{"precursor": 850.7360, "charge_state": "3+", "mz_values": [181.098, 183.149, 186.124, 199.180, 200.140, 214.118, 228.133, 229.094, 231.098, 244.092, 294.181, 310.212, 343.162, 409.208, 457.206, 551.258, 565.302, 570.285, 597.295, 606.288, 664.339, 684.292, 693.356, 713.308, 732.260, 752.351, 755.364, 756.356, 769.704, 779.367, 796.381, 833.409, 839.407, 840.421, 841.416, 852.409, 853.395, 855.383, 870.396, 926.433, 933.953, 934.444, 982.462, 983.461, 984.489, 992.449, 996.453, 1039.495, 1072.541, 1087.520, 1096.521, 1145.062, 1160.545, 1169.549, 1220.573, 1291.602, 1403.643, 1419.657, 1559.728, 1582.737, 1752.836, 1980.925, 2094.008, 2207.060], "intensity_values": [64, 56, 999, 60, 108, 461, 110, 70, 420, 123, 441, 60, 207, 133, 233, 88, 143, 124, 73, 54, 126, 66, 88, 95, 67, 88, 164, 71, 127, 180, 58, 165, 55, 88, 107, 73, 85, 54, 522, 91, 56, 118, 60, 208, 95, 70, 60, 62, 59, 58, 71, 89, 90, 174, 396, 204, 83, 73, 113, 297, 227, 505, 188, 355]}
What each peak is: 294.18 y(2) | 409.21 y(3) | 565.30 y(5) | 693.36 y(6) | 840.42 y(7) | 1220.57 y(10) | 1291.60 y(11) | 1419.66 y(12) | 1582.74 y(13) | 1752.84 y(15) | 933.95 y(16) 2+ | 1980.93 y(17) | 2094.01 y(18) | 214.12 b(2) | 343.16 b(3) | 457.21 b(4) | 570.29 b(5) | 855.38 b(8) | 839.41 y(14)-H2O 2+ | 982.46 y(17)-NH3 2+ | 1160.55 y(20)-NH3 2+ | 186.12 a(2) | 200.14 int(NI-CO) | 228.13 int(NI) | 229.09 int(NN) | 244.09 int(EN) | 934.44 y(16) 2+ isotope
Peptide call: NVENINNGLYQAGEH[Carbamidomethyl]FQGVDFK
Reliability: 55%
Competing matches: NVENINNGLYQAGE[Carbamidomethyl]HFQGVDFK (confidence 20%)
The fragments leave the site open.
Measured neutral mass: 2549.186 Da

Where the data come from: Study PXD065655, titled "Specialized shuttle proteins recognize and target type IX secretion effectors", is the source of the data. Sampled organism(s): Flavobacterium johnsoniae. Protein digestion was performed with trypsin. Instrument | Q Exactive Plus. Fragments with a clear isotope pattern were recalculated as singly charged ions.